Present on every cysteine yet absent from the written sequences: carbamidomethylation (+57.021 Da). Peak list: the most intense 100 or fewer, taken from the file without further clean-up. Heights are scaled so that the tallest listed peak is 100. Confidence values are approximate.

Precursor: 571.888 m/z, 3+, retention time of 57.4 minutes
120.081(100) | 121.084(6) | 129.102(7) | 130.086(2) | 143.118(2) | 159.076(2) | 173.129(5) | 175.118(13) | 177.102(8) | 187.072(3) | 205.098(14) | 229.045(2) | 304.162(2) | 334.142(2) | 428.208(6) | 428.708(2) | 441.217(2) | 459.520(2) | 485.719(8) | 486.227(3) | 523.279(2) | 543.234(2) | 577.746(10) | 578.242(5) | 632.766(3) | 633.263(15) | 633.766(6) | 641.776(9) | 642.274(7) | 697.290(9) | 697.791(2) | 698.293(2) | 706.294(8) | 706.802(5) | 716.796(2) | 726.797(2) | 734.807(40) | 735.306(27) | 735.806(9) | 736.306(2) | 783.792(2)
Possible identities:
1) FGEQS(ph)DDEERHER | firm, 99%
Molecular formula: C65H97N22O31P; Matched intensity: 80%; Cleavages seen: 9 of 12; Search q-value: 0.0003; From protein: Disorganized muscle protein 1 (dim-1, Q18066); Location: 171-183; Organism: Caenorhabditis elegans
Ion assignments: 120.081 (immonium F), 734.807 (y12-H3PO4++), 735.306 (y12-H3PO4++ 13C), 205.098 (b2), 175.118 (y1), 577.746 (y9-H3PO4++), 641.776 (y10-H3PO4++), 735.806 (y12-H3PO4++ 13C2), 485.719 (y7++), 177.102 (a2), 706.294 (y11-H3PO4++), 642.274 (y10-H3PO4++ 13C), 428.208 (y6++), 121.084 (immonium F 13C), 578.242 (y9-H3PO4++ 13C), 187.072 (GE internal), 783.792 (y12++), 334.142 (b3), 428.708 (y6++ 13C), 736.306 (y12-H3PO4++ 13C3), 543.234 (y8++), 304.162 (y2), 441.217 (y3), 159.076 (GE-CO internal)

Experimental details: The sample is from Caenorhabditis elegans. Experimental condition: material: whole animals, neuronal proteins labelled by TurboID; genotype: pan-neuronal pkc-1(A160E) gain of function; pan-neuronal TurboID; time: young adult; extract: streptavidin-enriched proteins, phosphopeptides. Proteins were digested with trypsin. These are HCD spectra acquired on Q Exactive HF.